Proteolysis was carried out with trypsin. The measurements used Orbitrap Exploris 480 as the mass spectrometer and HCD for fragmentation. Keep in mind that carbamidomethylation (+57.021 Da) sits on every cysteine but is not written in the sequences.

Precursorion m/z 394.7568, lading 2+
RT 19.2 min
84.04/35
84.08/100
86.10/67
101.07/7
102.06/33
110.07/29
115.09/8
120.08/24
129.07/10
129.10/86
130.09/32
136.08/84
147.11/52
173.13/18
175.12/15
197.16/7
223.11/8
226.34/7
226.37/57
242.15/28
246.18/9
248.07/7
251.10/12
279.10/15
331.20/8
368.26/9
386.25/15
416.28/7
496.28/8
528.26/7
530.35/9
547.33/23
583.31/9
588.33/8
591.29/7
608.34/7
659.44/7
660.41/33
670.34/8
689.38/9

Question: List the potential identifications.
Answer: KLMLGVK (confidence 99%)

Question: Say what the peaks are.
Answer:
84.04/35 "n/a"
84.08/100 "Imm-K-17"
86.10/67 "Imm-L/I"
101.07/7 "n/a"
102.06/33 "n/a"
110.07/29 "n/a"
115.09/8 "n/a"
120.08/24 "n/a"
129.07/10 "n/a"
129.10/86 "y1-18"
130.09/32 "y1-17"
136.08/84 "n/a"
147.11/52 "y1"
173.13/18 "n/a"
175.12/15 "n/a"
197.16/7 "n/a"
223.11/8 "n/a"
226.34/7 "n/a"
226.37/57 "n/a"
242.15/28 "n/a"
246.18/9 "y2"
248.07/7 "n/a"
251.10/12 "n/a"
279.10/15 "n/a"
331.20/8 "n/a"
368.26/9 "n/a"
386.25/15 "precursor-17^2"
416.28/7 "y4"
496.28/8 "n/a"
528.26/7 "n/a"
530.35/9 "n/a"
547.33/23 "y5"
583.31/9 "n/a"
588.33/8 "n/a"
591.29/7 "n/a"
608.34/7 "n/a"
659.44/7 "n/a"
660.41/33 "y6"
670.34/8 "n/a"
689.38/9 "n/a"

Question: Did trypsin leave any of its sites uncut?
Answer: 1, namely after K1.

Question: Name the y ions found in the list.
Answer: y1, y2, y4, y5 and y6.